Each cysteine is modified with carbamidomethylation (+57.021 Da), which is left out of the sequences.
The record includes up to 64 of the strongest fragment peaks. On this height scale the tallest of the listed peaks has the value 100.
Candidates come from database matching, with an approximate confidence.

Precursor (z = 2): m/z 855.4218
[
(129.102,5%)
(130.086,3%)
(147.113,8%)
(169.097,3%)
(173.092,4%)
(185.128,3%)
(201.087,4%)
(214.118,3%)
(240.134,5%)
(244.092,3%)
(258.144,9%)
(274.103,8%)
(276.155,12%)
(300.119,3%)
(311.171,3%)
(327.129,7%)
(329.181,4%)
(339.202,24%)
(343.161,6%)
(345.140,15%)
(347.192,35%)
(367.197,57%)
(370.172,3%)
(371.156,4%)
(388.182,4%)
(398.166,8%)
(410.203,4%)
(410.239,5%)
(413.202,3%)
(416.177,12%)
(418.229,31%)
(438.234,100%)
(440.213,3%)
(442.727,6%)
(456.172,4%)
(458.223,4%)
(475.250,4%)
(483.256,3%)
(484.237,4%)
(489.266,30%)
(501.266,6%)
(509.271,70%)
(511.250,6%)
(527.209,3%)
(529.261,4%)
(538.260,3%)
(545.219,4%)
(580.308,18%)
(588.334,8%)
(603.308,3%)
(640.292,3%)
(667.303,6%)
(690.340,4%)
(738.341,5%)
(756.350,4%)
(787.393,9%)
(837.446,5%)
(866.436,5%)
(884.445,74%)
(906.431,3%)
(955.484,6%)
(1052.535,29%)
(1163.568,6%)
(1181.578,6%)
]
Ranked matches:
#1 ATGDAIEPAPPSQGAEAK [probable, 95%]
Modifications: none | Chemical formula: C72H116N20O28 | Precursor error: +1.3 ppm | Intensity explained: 44% | From protein: MARCKS-related protein (MARCKSL1, P49006) | Position in protein: 60-77 | Species: Homo sapiens | Measured neutral mass: 1708.829 Da | Order taken from the database: A1-T2, G3-D4, E16-A17
Ion assignments: y1+ = 147.11 | y3+ = 347.19 | y4+ = 418.23 | y5+ = 475.25 | y6+ = 603.31 | y7+ = 690.34 | y8+ = 787.39 | y9+ = 884.45 | y9++ = 442.73 | y10+ = 955.48 | y11+ = 1052.54 | y12+ = 1181.58 | b2+ = 173.09 | b4+ = 345.14 | b5+ = 416.18 | b6+ = 529.26 | y1-H2O+ = 129.10 | y1-NH3+ = 130.09 | y3-H2O+ = 329.18 | y5-NH3+ = 458.22 | y9-H2O+ = 866.44 | y12-H2O+ = 1163.57 | b4-H2O+ = 327.13 | b5-H2O+ = 398.17 | b6-H2O+ = 511.25 | b7-H2O+ = 640.29 | a5+ = 388.18 | a6+ = 501.27 | int GDA = 244.09 | int TGD = 274.10 | int PSQG = 370.17 | int PPSQ = 410.20 | int PPSQGA = 538.26

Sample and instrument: The sample was taken from Homo sapiens. Recorded for this sample: clinical group: histologically normal; time: fetal; material: brain; extract: basic reversed-phase peptide fractionation; method: basic reversed-phase fractionation, LTQ Orbitrap Elite; fraction: 16. Frag. method: HCD.